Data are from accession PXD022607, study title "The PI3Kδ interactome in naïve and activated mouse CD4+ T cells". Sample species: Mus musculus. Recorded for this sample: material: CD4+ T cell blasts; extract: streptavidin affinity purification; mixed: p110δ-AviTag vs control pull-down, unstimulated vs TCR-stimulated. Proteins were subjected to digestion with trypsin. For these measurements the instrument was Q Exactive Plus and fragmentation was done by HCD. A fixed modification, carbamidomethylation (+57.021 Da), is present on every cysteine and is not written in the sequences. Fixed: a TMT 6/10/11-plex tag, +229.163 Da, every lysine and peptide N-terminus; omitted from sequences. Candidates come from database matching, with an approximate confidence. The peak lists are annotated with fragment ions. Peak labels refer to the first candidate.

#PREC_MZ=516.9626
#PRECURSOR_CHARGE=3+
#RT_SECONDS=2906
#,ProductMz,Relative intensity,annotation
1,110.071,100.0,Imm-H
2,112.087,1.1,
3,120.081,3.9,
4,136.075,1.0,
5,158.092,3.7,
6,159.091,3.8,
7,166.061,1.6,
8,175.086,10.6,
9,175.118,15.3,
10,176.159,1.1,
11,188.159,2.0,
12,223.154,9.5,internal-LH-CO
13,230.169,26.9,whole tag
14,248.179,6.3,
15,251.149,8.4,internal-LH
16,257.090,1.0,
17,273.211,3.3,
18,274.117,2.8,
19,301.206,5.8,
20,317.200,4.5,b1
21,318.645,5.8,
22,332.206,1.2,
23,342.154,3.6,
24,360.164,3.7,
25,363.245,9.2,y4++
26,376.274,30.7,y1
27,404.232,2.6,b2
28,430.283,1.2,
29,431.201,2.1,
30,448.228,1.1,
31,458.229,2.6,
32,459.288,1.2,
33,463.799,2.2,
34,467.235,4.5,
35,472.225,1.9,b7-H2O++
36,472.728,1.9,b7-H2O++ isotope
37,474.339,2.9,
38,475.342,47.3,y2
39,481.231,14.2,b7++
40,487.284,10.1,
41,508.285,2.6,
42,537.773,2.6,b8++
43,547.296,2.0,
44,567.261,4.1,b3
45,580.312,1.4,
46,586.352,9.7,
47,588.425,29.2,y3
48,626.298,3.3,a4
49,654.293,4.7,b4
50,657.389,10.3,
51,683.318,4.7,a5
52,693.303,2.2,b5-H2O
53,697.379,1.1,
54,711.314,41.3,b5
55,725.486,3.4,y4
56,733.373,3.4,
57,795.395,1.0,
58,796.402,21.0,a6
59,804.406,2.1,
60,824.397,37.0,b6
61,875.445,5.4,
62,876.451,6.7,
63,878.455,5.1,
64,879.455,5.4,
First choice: SSM(diox)SGLHLVK (90%)
Mods: dioxidation on M3; Chemical formula: C61[13C]8H119N15[15N]2O20S; Bond coverage: 9 of 9; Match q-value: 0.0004; From protein: Acetyl-CoA carboxylase 1 (Acaca, Q5SWU9)